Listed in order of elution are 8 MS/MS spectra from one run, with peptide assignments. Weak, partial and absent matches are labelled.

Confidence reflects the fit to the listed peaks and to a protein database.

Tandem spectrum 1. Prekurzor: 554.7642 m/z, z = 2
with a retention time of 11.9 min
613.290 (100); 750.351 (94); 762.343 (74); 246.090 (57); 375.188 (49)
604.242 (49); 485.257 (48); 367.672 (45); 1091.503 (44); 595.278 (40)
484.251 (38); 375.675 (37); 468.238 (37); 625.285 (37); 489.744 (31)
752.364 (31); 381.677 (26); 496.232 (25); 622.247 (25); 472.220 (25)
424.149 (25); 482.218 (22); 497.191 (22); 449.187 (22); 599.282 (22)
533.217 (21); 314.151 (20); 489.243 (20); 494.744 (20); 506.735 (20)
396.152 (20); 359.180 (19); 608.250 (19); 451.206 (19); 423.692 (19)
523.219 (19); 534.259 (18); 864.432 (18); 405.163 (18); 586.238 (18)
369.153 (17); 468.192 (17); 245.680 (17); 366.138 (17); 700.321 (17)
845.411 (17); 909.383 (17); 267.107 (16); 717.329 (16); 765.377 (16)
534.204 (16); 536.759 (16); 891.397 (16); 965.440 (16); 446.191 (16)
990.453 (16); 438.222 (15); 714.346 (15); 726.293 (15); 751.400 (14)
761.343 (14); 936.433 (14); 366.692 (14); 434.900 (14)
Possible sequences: {"MNIHEHQ(deam)AK": "85%"}
PTMs: deamidation on Q7 | Calculated mass: 1107.5131 Da | Explained intensity: 40% | Protein match: Succinate--CoA ligase [ADP-forming] subunit beta (sucC, B8GYZ1) | Organism: Caulobacter vibrioides | Order not shown by the fragments: A8-K9
Marked peaks: 246.090 (b2) | 359.180 (b3) | 375.675 (y6^2) | 381.677 (b6^2) | 396.152 (int(EHQ(deam))) | 446.191 (b7^2) | 468.238 (a4) | 484.251 (y4) | 489.243 (y8^2) | 496.232 (b4) | 595.278 (y5-18) | 608.250 (b5-17) | 613.290 (y5) | 625.285 (b5) | 750.351 (y6) | 762.343 (b6) | 845.411 (y7-18)

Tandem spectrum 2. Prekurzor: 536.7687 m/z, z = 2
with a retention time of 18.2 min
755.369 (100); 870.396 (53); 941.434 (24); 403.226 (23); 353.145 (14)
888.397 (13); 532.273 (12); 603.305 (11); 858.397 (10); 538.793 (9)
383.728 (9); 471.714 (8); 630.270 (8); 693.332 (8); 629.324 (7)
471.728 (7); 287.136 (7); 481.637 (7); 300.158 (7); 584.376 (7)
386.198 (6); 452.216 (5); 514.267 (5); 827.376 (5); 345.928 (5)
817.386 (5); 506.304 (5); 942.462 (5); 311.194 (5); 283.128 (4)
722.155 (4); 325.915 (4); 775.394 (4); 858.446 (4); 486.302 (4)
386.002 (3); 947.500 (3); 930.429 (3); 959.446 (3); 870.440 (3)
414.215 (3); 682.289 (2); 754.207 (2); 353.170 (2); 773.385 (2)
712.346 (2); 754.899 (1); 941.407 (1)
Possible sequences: {"LADST(-h2o)AEVER": "50%", "LADS(-h2o)TAEVER": "40%"}
Too few site-determining ions to place the modification firmly.
Protein match: diguanylate cyclase (dgcB, A0A0H3CAN8) | Organism: Caulobacter vibrioides
Marked peaks (top candidate): 287.136 (y2-17) | 300.158 (b3) | 386.198 (y3-17) | 403.226 (y3) | 452.216 (b5-18) | 471.714 (y9-17^2) | 514.267 (y4-18) | 532.273 (y4) | 603.305 (y5) | 755.369 (y7-18) | 773.385 (y7) | 870.396 (y8-18) | 888.397 (y8) | 941.434 (y9-18) | 959.446 (y9)

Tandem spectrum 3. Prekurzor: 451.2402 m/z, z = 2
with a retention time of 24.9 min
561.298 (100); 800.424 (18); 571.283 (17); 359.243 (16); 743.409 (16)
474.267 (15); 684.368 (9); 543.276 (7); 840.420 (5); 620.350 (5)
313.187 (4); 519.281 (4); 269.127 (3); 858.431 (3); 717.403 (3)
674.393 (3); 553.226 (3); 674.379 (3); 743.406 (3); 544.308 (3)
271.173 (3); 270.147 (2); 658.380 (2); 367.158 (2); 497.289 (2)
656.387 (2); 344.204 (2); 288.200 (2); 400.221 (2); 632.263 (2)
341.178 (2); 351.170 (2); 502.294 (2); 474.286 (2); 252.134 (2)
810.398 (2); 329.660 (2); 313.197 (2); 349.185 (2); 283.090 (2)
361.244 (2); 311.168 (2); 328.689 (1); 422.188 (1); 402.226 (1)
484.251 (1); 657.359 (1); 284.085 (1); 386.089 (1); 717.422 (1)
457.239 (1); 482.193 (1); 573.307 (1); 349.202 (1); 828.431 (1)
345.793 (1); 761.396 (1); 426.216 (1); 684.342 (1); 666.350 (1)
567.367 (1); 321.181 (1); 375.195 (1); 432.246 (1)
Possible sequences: {"TGS(-h2o)ISDALR": "85%"}
PTMs: dehydration on S3 | Calculated mass: 900.4665 Da | Explained intensity: 56% | Protein match: TonB-dependent receptor (CCNA_00858, A0A0H3C6P3) | Organism: Caulobacter vibrioides | Order not shown by the fragments: L8-R9
Marked peaks: 252.134 (int(S(-h2o)IS-18)) | 270.147 (int(S(-h2o)IS)) | 271.173 (y2-17) | 288.200 (y2) | 313.187 (a4) | 328.689 (y6-18^2) | 341.178 (b4) | 359.243 (y3) | 457.239 (y4-17) | 474.267 (y4) | 561.298 (y5) | 657.359 (y6-17) | 674.379 (y6) | 743.406 (y7) | 800.424 (y8)

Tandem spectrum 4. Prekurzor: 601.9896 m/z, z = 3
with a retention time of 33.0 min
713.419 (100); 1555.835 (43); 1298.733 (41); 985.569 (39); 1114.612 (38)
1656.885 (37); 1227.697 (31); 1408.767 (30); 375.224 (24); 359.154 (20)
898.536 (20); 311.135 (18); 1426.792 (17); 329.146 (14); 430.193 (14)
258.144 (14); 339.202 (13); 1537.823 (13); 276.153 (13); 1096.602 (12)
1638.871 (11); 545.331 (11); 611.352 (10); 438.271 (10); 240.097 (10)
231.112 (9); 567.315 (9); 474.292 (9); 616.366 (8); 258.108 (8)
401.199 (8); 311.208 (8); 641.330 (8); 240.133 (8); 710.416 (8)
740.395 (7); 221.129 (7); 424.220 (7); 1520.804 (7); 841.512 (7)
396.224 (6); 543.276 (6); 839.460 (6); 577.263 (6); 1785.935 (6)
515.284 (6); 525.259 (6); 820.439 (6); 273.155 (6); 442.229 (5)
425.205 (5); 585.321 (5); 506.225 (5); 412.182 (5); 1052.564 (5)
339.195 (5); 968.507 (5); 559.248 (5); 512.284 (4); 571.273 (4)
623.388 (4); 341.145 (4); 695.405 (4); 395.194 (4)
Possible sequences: {"FTEQALESGKPAAVVEK": "99%"}
PTMs: none | Calculated mass: 1802.9414 Da | Explained intensity: 79% | Protein match: Elongation factor Ts (tsf, B8GWS2) | Organism: Caulobacter vibrioides | Order not shown by the fragments: E16-K17
Marked peaks: 221.129 (a2) | 231.112 (b2-18) | 240.097 (int(EQ-18)) | 240.133 (int(PAA)) | 258.108 (int(EQ)) | 258.144 (y2-18) | 273.155 (int(SGK)) | 276.153 (y2) | 311.135 (int(EQA-18)) | 329.146 (int(EQA)) | 339.202 (int(PAAV)) | 341.145 (int(TEQ-18)) | 359.154 (int(TEQ)) | 375.224 (y3) | 430.193 (int(TEQA)) | 438.271 (int(PAAVV)) | 442.229 (int(EQAL)) | 474.292 (y4) | 506.225 (b4) | 545.331 (y5) | 559.248 (b5-18) | 567.315 (int(PAAVVE)) | 577.263 (b5) | 616.366 (y6) | 695.405 (y7-18) | 713.419 (y7) | 820.439 (y16-17^2) | 841.512 (y8) | 898.536 (y9) | 985.569 (y10) | 1096.602 (y11-18) | 1114.612 (y11) | 1227.697 (y12) | 1298.733 (y13) | 1426.792 (y14) | 1537.823 (y15-18) | 1555.835 (y15) | 1638.871 (y16-18) | 1656.885 (y16)

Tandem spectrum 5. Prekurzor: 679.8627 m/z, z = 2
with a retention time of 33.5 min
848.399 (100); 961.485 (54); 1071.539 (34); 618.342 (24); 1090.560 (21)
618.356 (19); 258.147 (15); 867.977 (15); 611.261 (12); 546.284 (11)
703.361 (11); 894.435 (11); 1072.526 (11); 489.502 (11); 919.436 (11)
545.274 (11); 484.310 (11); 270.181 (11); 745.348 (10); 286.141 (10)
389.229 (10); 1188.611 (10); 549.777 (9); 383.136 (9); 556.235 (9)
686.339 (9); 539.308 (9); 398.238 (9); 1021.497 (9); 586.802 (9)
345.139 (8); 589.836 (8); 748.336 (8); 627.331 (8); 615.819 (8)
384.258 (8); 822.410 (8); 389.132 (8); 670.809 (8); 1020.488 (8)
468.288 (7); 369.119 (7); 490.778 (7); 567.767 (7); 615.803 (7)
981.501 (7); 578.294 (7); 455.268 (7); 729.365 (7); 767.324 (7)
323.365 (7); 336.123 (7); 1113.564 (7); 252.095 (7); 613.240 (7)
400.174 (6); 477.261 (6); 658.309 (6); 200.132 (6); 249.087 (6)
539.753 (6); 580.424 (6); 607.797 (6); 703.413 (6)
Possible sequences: {"GLVQIN(deam)DTGAIEK": "85%"}
PTMs: deamidation on N6 | Calculated mass: 1357.7089 Da | Explained intensity: 38% | Protein match: Aspartyl/glutamyl-tRNA(Asn/Gln) amidotransferase subunit B (gatB, Q9A5L1) | Organism: Caulobacter vibrioides | Order not shown by the fragments: G1-L2, N6-D7, T8-K13
Marked peaks: 258.147 (y2-18) | 270.181 (b3) | 345.139 (int(DTGA)) | 389.132 (int(N(deam)DTG)) | 398.238 (b4) | 545.274 (y10^2) | 618.342 (y6) | 848.399 (y8) | 961.485 (y9) | 1071.539 (y10-18) | 1188.611 (y11)

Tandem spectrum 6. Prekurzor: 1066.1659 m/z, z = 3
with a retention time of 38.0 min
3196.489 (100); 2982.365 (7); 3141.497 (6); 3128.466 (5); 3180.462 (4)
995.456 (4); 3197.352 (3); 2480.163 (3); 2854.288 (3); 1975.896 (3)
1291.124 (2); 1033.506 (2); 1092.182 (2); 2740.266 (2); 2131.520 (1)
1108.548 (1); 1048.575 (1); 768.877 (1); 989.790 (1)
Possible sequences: {"TLQNC(cam)VTAENPDRYPESITADEFLQ(deam)QR": "30%", "TLQNC(cam)VTAENPDRYPESITADEFLQQ(deam)R": "25%"}
Too few site-determining ions to place the modification firmly.
Marked peaks (top candidate): 1033.506 (y17^2) | 1108.548 (y9) | 1975.896 (b17) | 2740.266 (y23) | 2854.288 (y24) | 2982.365 (y25) | 3196.489 (precursor)

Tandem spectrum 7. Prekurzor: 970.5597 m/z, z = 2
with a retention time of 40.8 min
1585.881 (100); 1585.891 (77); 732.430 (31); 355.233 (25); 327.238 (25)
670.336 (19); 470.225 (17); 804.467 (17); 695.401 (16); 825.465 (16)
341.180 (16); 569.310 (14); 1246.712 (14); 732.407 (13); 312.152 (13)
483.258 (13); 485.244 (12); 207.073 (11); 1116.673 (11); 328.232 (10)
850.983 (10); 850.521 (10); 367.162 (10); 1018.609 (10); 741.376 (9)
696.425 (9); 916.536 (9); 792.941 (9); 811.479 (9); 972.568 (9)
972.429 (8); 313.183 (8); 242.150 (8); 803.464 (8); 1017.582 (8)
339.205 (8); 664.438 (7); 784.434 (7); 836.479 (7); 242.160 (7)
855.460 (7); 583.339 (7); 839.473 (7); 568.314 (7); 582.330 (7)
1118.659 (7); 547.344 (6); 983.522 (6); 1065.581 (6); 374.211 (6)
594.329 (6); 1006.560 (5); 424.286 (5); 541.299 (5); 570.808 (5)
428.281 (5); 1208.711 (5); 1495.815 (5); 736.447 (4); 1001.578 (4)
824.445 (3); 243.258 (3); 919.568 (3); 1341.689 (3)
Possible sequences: {"AVAIPSGVQ(deam)VTLAGQTVTVK": "85%"}
PTMs: deamidation on Q9 | Calculated mass: 1939.0990 Da | Explained intensity: 40% | Protein match: Large ribosomal subunit protein uL6 (rplF, B8H4E9) | Organism: Caulobacter vibrioides | Order not shown by the fragments: A1-A3, P5-V8, G14-Q15, T16-K20
Marked peaks: 242.150 (b3) | 327.238 (a4) | 341.180 (int(PSGV)) | 355.233 (b4) | 428.281 (y4-18) | 470.225 (int(PSGVQ(deam))) | 547.344 (y5) | 695.401 (b8) | 732.430 (y7) | 784.434 (y16-18^2) | 803.464 (y8) | 824.445 (b9) | 916.536 (y9) | 1006.560 (b11-18) | 1017.582 (y10) | 1116.673 (y11) | 1208.711 (b13) | 1585.881 (y16)

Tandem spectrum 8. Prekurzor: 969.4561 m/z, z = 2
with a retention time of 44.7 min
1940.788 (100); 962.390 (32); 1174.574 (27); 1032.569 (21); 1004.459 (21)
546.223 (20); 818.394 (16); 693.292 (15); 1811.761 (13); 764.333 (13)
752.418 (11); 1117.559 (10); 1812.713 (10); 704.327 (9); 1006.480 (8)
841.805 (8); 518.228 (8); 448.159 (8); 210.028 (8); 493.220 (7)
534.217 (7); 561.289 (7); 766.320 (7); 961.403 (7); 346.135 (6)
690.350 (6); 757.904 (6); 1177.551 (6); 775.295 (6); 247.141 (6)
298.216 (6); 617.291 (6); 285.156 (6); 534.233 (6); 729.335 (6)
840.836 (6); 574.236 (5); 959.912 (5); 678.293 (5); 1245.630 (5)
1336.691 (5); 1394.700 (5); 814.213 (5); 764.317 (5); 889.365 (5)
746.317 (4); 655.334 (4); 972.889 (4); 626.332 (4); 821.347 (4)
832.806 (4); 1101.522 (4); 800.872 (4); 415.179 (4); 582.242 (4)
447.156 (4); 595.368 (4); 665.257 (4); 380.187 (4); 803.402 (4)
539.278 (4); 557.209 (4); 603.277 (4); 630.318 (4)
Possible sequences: {"MVDAEFAGIWQ(deam)QVEADK": "50%", "MVDAEFAGIWQQ(deam)VEADK": "40%"}
Too few site-determining ions to place the modification firmly.
Protein match: Trigger factor (tig, B8GX17) | Organism: Caulobacter vibrioides
Marked peaks (top candidate): 518.228 (a5) | 546.223 (b5) | 561.289 (y5) | 693.292 (b6) | 746.317 (b7-18) | 764.333 (b7) | 818.394 (y7) | 821.347 (b8) | 1004.459 (y8) | 1117.559 (y9) | 1174.574 (y10) | 1245.630 (y11)

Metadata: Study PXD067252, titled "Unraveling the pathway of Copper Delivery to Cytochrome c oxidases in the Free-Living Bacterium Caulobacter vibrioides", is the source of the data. This one is from Caulobacter vibrioides NA1000. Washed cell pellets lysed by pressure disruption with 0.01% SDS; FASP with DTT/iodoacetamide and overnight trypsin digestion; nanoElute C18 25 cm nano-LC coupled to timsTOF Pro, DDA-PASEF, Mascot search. Experimental condition: strain: NA1000; material: whole cells. The digest was prepared with trypsin. MS used: timsTOF Pro.